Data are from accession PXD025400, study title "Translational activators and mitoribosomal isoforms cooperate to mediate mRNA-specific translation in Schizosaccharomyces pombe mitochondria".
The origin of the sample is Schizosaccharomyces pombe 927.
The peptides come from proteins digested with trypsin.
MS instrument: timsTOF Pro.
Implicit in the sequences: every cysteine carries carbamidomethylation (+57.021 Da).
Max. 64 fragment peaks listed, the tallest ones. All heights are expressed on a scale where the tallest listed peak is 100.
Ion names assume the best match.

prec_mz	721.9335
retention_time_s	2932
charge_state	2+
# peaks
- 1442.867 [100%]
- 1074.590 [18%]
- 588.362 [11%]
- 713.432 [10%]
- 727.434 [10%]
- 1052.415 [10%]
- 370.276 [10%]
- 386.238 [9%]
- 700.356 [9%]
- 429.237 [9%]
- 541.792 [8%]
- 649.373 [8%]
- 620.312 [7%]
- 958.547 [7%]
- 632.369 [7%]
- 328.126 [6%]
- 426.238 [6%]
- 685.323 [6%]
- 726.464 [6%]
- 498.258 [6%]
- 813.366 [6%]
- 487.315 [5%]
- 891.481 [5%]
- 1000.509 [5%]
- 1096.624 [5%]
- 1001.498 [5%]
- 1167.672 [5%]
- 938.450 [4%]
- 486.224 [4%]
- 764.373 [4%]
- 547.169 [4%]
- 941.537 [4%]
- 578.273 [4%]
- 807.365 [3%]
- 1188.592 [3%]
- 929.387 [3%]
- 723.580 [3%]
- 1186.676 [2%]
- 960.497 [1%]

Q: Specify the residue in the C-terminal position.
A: K = lysine.

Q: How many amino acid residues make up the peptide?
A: Length: 12 residues.

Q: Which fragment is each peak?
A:
588.362	y(5)+
958.547	y(8)+ +EIQ
1186.676	y(10)+ +ID
370.276	b(3)+ +KKI
727.434	b(6)+ +DEI
1096.624	b(9)+ +QQL
941.537	y(8)-NH3+
649.373	y(11)-NH3++

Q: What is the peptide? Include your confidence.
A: {"KKIDEIQQLSLK": "99%"}

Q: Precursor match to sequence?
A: The theoretical value, m/z 721.9325, yields a relative error of +1.4 ppm.